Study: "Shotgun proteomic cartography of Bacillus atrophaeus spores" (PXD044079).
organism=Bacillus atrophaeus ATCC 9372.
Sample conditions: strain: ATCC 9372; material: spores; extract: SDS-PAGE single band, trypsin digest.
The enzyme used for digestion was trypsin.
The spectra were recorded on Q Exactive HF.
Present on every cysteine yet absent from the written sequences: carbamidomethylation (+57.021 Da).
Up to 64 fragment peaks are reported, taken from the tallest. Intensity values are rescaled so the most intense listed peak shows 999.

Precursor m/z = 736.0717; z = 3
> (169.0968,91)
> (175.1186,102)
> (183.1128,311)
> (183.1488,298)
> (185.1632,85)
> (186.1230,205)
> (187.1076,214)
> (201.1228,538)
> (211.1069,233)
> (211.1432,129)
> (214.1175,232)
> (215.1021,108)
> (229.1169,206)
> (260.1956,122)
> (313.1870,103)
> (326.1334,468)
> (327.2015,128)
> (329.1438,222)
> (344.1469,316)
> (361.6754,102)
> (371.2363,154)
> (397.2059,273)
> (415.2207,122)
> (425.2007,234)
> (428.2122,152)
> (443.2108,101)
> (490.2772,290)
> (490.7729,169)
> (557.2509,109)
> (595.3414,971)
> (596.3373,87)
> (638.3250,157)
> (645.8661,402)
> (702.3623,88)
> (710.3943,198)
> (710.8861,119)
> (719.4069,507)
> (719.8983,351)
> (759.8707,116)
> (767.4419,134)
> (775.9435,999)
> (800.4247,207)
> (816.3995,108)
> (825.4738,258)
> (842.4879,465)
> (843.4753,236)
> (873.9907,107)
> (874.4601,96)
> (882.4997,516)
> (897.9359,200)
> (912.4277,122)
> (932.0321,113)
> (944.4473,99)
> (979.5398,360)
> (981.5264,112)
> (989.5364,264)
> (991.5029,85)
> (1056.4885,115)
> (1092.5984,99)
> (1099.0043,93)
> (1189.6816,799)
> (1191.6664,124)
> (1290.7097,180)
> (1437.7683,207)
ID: EVDVNVIFTPLHGTANKPVR - high
Mods: none; Formula: C99H160N28O29; Calculated mass: 2205.1906 Da; Error: +1.2 ppm; Observed mass: 2205.193 Da; Order not fixed by the main ion series: E1-V2, P10-L11, G13-K17, P18-V19
Assignments: 175.1186 = y1; 183.1488 = internal-PL-CO; 186.1230 = y3++; 187.1076 = internal-VD-CO; 201.1228 = a2; 211.1069 = b2-H2O; 211.1432 = internal-PL; 214.1175 = internal-VN; 215.1021 = internal-VD; 229.1169 = b2; 313.1870 = internal-VNV; 326.1334 = b3-H2O; 327.2015 = internal-NVI; 329.1438 = internal-DVN; 344.1469 = b3; 371.2363 = y3; 415.2207 = a4; 425.2007 = b4-H2O; 428.2122 = internal-VDVN; 443.2108 = b4; 490.2772 = y9++; 557.2509 = b5; 595.3414 = y11++; 638.3250 = b6-H2O; 645.8661 = y12++; 702.3623 = b13-H2O++; 710.3943 = y13-H2O++; 710.8861 = y13-NH3++; 719.4069 = y13++; 767.4419 = y7-H2O; 775.9435 = y14++; 825.4738 = y15++; 842.4879 = y8; 873.9907 = y16-NH3++; 882.4997 = y16++; 932.0321 = y17++; 979.5398 = y9; 989.5364 = y18++; 1189.6816 = y11; 1290.7097 = y12; 1437.7683 = y13